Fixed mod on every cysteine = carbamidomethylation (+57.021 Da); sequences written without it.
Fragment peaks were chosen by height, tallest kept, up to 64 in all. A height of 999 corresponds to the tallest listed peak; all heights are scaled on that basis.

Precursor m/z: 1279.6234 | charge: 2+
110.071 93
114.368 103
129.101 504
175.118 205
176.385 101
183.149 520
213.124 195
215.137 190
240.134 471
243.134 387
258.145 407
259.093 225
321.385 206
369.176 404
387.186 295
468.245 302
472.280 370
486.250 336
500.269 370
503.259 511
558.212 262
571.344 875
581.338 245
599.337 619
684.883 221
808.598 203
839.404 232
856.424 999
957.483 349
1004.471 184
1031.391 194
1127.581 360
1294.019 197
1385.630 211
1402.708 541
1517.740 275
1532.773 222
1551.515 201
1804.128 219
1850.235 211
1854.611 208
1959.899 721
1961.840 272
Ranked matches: {"KEELVPSEEDFQGITPGAQGPSSR": 0.90}
Precursor mass error: +1.0 ppm
Interpreted peaks:
856.424,y_9
571.344,a_5
1959.899,y_19
599.337,b_5
1402.708,y_14
503.259,y_5
240.134,b_2-H2O
258.145,b_2
369.176,b_3-H2O
243.134,internal EL
472.280,a_4
500.269,b_4
1127.581,y_12
957.483,y_10
387.186,b_3
1517.740,y_15
581.338,b_5-H2O
839.404,y_9-NH3
259.093,internal EE
175.118,y_1
215.137,internal IT

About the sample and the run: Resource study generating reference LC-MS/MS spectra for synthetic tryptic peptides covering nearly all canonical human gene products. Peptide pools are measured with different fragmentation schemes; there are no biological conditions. For these spectra the fragmentation method was HCD. Sample: chemically synthesised peptides.